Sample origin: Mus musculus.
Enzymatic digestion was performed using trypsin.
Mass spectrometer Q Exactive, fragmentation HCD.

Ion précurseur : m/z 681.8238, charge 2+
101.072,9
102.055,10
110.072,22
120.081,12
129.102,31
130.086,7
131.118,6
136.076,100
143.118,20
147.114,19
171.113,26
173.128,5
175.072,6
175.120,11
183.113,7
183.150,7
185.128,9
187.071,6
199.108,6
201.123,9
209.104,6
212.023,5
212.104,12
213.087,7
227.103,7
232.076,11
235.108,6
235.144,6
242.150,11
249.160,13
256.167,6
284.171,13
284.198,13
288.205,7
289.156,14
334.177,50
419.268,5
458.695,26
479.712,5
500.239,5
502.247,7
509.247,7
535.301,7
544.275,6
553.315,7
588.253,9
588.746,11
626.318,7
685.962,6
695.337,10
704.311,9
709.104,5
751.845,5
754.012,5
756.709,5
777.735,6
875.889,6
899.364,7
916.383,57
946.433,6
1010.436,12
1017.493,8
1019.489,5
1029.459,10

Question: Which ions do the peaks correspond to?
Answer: 102.055 Imm-E | 129.102 y1-H2O | 130.086 y1-NH3 | 136.076 Imm-Y | 143.118 a2 | 147.114 y1 | 171.113 b2 | 187.071 int(EG) | 199.108 int(PE-CO) | 213.087 int(PD) | 227.103 int(PE) | 235.108 int(AY) | 334.177 b3 | 458.695 y8²⁺ | 544.275 y5 | 588.253 y10-NH3²⁺ | 704.311 y6 | 899.364 y8-NH3 | 916.383 y8 | 1029.459 y9

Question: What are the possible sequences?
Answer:
  VAYLPDC[Carbamidomethyl]PEGNK: 99%

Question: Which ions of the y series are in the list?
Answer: y1, y5, y6, y8 and y9.

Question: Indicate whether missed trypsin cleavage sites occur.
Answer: It has none.

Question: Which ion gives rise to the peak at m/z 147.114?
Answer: The signal at m/z 147.114 corresponds to y1, namely the last residue (K), charge 1+.

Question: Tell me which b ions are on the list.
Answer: b2 and b3.